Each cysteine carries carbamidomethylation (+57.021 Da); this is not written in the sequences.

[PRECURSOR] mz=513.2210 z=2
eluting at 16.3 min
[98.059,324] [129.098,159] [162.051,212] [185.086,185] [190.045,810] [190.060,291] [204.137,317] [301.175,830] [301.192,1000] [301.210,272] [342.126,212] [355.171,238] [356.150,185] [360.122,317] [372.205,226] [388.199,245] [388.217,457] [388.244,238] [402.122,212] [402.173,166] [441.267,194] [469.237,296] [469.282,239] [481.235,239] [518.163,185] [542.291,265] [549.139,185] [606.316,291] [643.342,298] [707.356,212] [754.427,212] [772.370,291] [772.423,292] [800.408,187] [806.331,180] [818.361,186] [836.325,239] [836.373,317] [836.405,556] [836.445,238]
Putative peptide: [+42.0106]-M[+15.9949]ETM[+15.9949]ASPGK, probability 99%
Chemical formula: C40H68N10O17S2
Calculated monoisotopic mass: 1024.4205 Da
Share of listed intensity explained: 33%
Backbone bonds with an ion: 6 of 8
Order taken from the database: M4-A5, G8-K9
Matched peaks:
* 190.06 = b1
* 204.14 = y2
* 301.19 = y3
* 356.15 = b3-CH4SO
* 388.22 = y4
* 402.12 = b3-H2O
* 441.27 = y5-H2O
* 606.32 = y6
* 643.34 = y7-CH4SO
* 707.36 = y7
* 818.36 = y8-H2O
* 836.37 = y8

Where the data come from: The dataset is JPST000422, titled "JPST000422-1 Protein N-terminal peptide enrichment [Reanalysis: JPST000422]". Experimental condition: run type: fraction series; organism: Homo sapiens; strain: HEK293T; material: cells; extract: TrypN digest, SCX salt gradient fractionation; fraction: SCX fraction 4. The protease here was trypsin. For these measurements the instrument was Orbitrap Fusion Lumos.